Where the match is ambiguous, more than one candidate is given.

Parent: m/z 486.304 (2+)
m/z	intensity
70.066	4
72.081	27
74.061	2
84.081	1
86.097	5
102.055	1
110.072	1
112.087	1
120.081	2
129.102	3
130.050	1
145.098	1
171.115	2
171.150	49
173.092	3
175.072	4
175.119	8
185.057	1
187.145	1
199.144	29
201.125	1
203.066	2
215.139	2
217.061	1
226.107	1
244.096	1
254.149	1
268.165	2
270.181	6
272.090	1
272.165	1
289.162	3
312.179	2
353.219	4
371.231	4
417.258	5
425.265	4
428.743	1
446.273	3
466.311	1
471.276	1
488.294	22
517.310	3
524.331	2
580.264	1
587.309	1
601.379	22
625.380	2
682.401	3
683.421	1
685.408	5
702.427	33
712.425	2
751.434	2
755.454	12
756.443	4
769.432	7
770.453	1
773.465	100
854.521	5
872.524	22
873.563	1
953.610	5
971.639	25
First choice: VVATIAKNR [very high]
Mods: none | Molecular formula: C42H78N14O12 | Calculated monoisotopic mass: 970.5924 Da | Matched intensity: 78% | Cleavages seen: 8 of 8 | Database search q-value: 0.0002 | Taxon: Homo sapiens | Measured neutral mass: 970.593 Da
Fragment ions:
70.066	4	?
72.081	27	imm(V)
74.061	2	imm(T)
84.081	1	imm(K-NH3)
86.097	5	imm(L/I)
102.055	1	?
110.072	1	?
112.087	1	imm(R-NH3)
120.081	2	?
129.102	3	?
130.050	1	?
145.098	1	AT-CO internal
171.115	2	VA internal
171.150	49	a2
173.092	3	AT internal
175.072	4	?
175.119	8	y1
185.057	1	?
187.145	1	TI-CO internal
199.144	29	b2
201.125	1	?
203.066	2	?
215.139	2	TI internal
217.061	1	?
226.107	1	?
244.096	1	?
254.149	1	?
268.165	2	?
270.181	6	b3
272.090	1	?
272.165	1	?
289.162	3	y2
312.179	2	?
353.219	4	b4-H2O
371.231	4	b4
417.258	5	y3
425.265	4	?
428.743	1	?
446.273	3	?
466.311	1	?
471.276	1	?
488.294	22	y4
517.310	3	?
524.331	2	?
580.264	1	?
587.309	1	?
601.379	22	y5
625.380	2	?
682.401	3	?
683.421	1	?
685.408	5	?
702.427	33	y6
712.425	2	?
751.434	2	?
755.454	12	y7-H2O
756.443	4	y7-NH3
769.432	7	?
770.453	1	?
773.465	100	y7
854.521	5	y8-H2O
872.524	22	y8
873.563	1	?
953.610	5	?
971.639	25	?

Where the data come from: This one is from Homo sapiens. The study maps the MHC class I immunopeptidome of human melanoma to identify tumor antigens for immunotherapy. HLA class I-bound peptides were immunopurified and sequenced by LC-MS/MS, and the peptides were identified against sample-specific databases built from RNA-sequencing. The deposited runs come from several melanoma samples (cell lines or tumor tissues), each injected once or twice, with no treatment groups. The sample: extract: MHC class I immunoprecipitated peptides. No protease was added before measurement. The peptides were measured on orbitrap.